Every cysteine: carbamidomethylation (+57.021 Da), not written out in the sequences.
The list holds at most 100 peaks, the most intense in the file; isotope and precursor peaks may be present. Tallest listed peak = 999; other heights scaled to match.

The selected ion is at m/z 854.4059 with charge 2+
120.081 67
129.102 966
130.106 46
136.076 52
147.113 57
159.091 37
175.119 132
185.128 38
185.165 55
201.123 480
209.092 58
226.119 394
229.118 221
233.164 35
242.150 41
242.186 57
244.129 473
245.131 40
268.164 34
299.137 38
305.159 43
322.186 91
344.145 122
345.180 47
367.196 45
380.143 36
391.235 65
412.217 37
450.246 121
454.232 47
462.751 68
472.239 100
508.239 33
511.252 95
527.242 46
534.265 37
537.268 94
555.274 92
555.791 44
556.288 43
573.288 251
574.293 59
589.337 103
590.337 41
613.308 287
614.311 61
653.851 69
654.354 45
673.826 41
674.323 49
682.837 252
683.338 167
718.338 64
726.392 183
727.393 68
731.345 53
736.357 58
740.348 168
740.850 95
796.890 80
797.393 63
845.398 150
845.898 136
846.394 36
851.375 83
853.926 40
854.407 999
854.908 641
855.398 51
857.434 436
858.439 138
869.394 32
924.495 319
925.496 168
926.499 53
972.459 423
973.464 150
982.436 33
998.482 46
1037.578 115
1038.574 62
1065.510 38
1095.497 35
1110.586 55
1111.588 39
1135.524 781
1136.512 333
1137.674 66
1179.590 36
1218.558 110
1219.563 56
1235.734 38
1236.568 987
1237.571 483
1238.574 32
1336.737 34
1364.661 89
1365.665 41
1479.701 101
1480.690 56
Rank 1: DLDKTYDMIYQFR (very high, 99%)
Modified residues: none | Calculated monoisotopic mass: 1706.7974 Da | Precursor mass error: -0.1 ppm | Explained intensity: 70% | Backbone bonds with an ion: 12 of 12 | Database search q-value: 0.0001 | From protein: alpha-glucosidase (PSYICH_LOCUS2102, A0A9P0CI95) | Protein's organism: Psylliodes chrysocephalus | Order taken from the database: none
Assignments: 120.081 -> imm. F | 136.076 -> imm. Y | 175.119 -> y1 | 201.123 -> a2 | 229.118 -> b2 | 244.129 -> internal-DK | 245.131 -> internal-MI | 305.159 -> y2-NH3 | 322.186 -> y2 | 344.145 -> b3 | 380.143 -> internal-TYD | 450.246 -> y3 | 454.232 -> b4-H2O | 472.239 -> b4 | 508.239 -> internal-DKTY | 555.274 -> b5-H2O | 573.288 -> b5 | 574.293 -> b5 isotope | 613.308 -> y4 | 614.311 -> y4 isotope | 673.826 -> y10-H2O²⁺ | 674.323 -> y10-NH3²⁺ | 682.837 -> y10²⁺ | 683.338 -> y10²⁺ isotope | 718.338 -> b6-H2O | 726.392 -> y5 | 727.393 -> y5 isotope | 731.345 -> y11-H2O²⁺ | 736.357 -> b6 | 740.348 -> y11²⁺ | 740.850 -> y11²⁺ isotope | 796.890 -> y12²⁺ | 797.393 -> y12²⁺ isotope | 845.398 -> parent-H2O²⁺ | 845.898 -> parent-H2O²⁺ isotope | 846.394 -> parent-H2O²⁺ 2nd isotope | 851.375 -> b7 | 854.407 -> parent²⁺ | 854.908 -> parent²⁺ isotope | 857.434 -> y6 | 858.439 -> y6 isotope | 972.459 -> y7 | 973.464 -> y7 isotope | 1095.497 -> b9 | 1135.524 -> y8 | 1218.558 -> y9-H2O | 1219.563 -> y9-H2O isotope | 1236.568 -> y9 | 1237.571 -> y9 isotope | 1238.574 -> y9 2nd isotope | 1364.661 -> y10 | 1365.665 -> y10 isotope | 1479.701 -> y11

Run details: The origin of the sample is Psylliodes chrysocephalus. Cleaved with trypsin. Acquired on Q Exactive with HCD.